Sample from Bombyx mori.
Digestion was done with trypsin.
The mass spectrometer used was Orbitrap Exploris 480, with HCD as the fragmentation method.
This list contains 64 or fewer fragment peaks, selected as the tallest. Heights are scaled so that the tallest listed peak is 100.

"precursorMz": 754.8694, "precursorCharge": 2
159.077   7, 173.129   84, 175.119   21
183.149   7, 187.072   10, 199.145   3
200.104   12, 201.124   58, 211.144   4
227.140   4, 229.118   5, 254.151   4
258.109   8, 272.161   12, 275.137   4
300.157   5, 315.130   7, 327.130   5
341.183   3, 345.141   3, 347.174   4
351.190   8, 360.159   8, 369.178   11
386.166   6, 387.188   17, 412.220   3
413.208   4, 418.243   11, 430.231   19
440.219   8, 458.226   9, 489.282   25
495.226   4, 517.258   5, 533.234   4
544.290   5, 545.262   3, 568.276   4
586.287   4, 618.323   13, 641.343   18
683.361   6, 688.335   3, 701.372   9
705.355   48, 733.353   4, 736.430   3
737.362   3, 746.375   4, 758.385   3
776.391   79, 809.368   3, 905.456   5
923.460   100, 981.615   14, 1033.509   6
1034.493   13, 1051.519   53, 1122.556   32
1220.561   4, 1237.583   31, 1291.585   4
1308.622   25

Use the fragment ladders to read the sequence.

A precursor at m/z 754.8694 with charge 2+ means a neutral mass of 1507.724 Da.

y series (read from the C-terminus; start 19.018, water plus a proton):
y1 175.119: +156.101 = R
y? 418.243: +243.124 = a gap that may be D + K, or R + S (this step gives no order)
y? 489.282: +71.039 = A
y? 618.323: +129.041 = E
y? 705.355: +87.032 = S
y? 776.391: +71.036 = A
y? 923.460: +147.069 = F
y? 1051.519: +128.059 = Q
y? 1122.556: +71.037 = A
y? 1237.583: +115.027 = D
y? 1308.622: +71.039 = A
MH+ - last y ion: 200.11 = a gap that may be L/I + S, or T + V (this step gives no order)

b fragments, read from the N-terminus, starting with one proton (1.007):
b2 201.124: +200.117 = a gap that may be L/I + S, or T + V (this step gives no order)
b3 272.161: +71.037 = A
b4 387.188: +115.027 = D
b5 458.226: +71.038 = A
b6 586.287: +128.061 = Q
b7 733.353: +147.066 = F

Combined: <gap 200.117>ADAQFASEA<gap 243.124>R. These steps give only the mass of each gap.

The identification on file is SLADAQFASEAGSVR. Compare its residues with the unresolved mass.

- SL: calculated 200.116, observed 200.117
- GSV: calculated 243.122, observed 243.124
Total: 1507.727 Da calculated, 1507.724 Da from the precursor.

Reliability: confident, 99%
Fragment ions: internal AS at 159.077; a2 at 173.129; y1 at 175.119; internal AD at 187.072; internal AQ at 200.104; b2 at 201.124; b3-18 at 254.151; internal ADA at 258.109; b3 at 272.161; internal LAD at 300.157; internal DAQ at 315.130; internal SEAG at 345.141; internal AQF at 347.174; b4-18 at 369.178; internal ADAQ at 386.166; b4 at 387.188; y4 at 418.243; a5 at 430.231; b5-18 at 440.219; b5 at 458.226; y5 at 489.282; y10-18^2 at 517.258; b6-18 at 568.276; b6 at 586.287; y6 at 618.323; y7 at 705.355; b7 at 733.353; y8-18 at 758.385; y8 at 776.391; y9-18 at 905.456; y9 at 923.460; y10-18 at 1033.509; y10-17 at 1034.493; y10 at 1051.519; y11 at 1122.556; y12-17 at 1220.561; y12 at 1237.583; y13-17 at 1291.585; y13 at 1308.622